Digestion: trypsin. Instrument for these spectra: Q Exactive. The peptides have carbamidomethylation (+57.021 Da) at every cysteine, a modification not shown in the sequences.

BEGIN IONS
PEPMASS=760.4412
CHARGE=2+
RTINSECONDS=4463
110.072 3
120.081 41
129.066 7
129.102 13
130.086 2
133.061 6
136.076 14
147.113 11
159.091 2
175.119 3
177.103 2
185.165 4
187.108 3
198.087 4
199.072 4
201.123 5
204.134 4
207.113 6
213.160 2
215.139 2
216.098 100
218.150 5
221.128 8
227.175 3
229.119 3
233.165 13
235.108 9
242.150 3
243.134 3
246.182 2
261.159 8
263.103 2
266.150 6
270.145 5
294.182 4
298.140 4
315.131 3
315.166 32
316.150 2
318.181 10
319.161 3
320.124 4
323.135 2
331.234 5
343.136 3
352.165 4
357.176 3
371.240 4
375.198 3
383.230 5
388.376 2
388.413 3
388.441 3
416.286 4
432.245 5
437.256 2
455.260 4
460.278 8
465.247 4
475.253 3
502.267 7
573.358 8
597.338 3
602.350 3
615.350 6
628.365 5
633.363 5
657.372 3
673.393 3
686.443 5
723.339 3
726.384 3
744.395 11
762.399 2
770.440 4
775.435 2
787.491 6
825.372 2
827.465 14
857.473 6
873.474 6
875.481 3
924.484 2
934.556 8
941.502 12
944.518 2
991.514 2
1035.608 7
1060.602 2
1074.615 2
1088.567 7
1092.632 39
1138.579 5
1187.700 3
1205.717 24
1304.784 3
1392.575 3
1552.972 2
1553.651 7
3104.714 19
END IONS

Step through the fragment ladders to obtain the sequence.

The precursor at m/z 760.4412, charge 2+, has a neutral mass of 1518.868 Da.

y series, C-terminal residue first, counted from water plus a proton (19.018):
y1 147.113: +128.095 = K
y2 218.150: +71.037 = A
y3 331.234: +113.084 = L/I
y4 460.278: +129.044 = E
y5 573.358: +113.080 = L/I
y6 686.443: +113.085 = L/I
y7 787.491: +101.048 = T
y8 934.556: +147.065 = F
y9 1035.608: +101.052 = T
y10 1092.632: +57.024 = G
y11 1205.717: +113.085 = L/I
y12 1304.784: +99.067 = V
Remainder from the last y ion to MH+: 215.09 = a gap consistent with N + T, or Q + S

b-ion series, N-terminus onward, starting at 1.007 (a proton):
b2 216.098: +215.091 = a gap consistent with N + T, or Q + S
b3 315.166: +99.068 = V
b 1060.602: +745.436 = a stretch of undetermined residues

Putting the steps together: [215.091]VLGTFTLLELAK. This is not a full sequence. Any L could be I.

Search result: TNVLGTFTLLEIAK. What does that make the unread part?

Gap 215.091 -> TN (215.091)
The whole peptide comes to 1518.866 Da, against 1518.868 measured.

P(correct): 99%
Matched peaks:
  120.081 imm. F
  129.102 y1-H2O
  130.086 y1-NH3
  147.113 y1
  185.165 int(VL-CO)
  198.087 b2-H2O
  199.072 b2-NH3
  201.123 y2-NH3
  213.160 int(VL)
  215.139 int(TL)
  216.098 b2
  218.150 y2
  227.175 int(LL)
  243.134 int(LE)
  298.140 b3-NH3
  315.166 b3
  331.234 y3
  460.278 y4
  573.358 y5
  686.443 y6
  787.491 y7
  934.556 y8
  1035.608 y9
  1060.602 b10
  1074.615 y10-H2O
  1092.632 y10
  1187.700 y11-H2O
  1205.717 y11
  1304.784 y12
Further peaks fit a co-eluting peptide: LFGFLNGPAGLIDGK [z=2] - y2 204.134, b2 261.159, b3 318.181, y3 319.161, y4 432.245, b4 465.247, y6 602.350, y7 673.393, y8 770.440, y9 827.465, y10 941.502